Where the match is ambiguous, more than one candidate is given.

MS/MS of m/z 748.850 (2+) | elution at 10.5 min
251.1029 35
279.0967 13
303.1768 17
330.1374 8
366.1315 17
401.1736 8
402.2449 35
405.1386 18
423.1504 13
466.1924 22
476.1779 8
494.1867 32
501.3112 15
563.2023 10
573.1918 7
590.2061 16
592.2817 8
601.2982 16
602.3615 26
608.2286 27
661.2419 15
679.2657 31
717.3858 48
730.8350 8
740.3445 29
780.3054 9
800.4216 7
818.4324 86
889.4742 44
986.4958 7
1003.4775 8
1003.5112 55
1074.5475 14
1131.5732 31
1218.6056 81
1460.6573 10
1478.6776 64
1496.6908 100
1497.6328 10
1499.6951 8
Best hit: DYSGANATDTVVQR (99%)
Theoretical neutral mass: 1495.6903 Da; Matched intensity: 83%; Source protein: TonB-dependent receptor (Amuc_0336, B2UMW9); Measured neutral mass: 1495.685 Da
Annotated peaks:
m/z 251.10: a2
m/z 279.10: b2
m/z 303.18: y2
m/z 330.14: SGAN internal
m/z 366.13: b3
m/z 402.24: y3
m/z 405.14: b4-H2O
m/z 423.15: b4
m/z 466.19: a5
m/z 476.18: b5-H2O
m/z 494.19: b5
m/z 501.31: y4
m/z 601.30: y12-NH3++
m/z 602.36: y5
m/z 608.23: b6
m/z 679.27: b7
m/z 717.39: y6
m/z 740.34: prec-NH3++
m/z 780.31: b8
m/z 800.42: y7-H2O
m/z 818.43: y7
m/z 889.47: y8
m/z 986.50: y9-NH3
m/z 1003.51: y9
m/z 1074.55: y10
m/z 1131.57: y11
m/z 1218.61: y12
m/z 1496.69: prec

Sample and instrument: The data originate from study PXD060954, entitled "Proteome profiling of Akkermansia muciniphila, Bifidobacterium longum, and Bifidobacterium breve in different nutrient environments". The sample under study is from Akkermansia muciniphila ATCC BAA-835. The proteins had been digested by trypsin. Measurements were performed with timsTOF Pro as the instrument.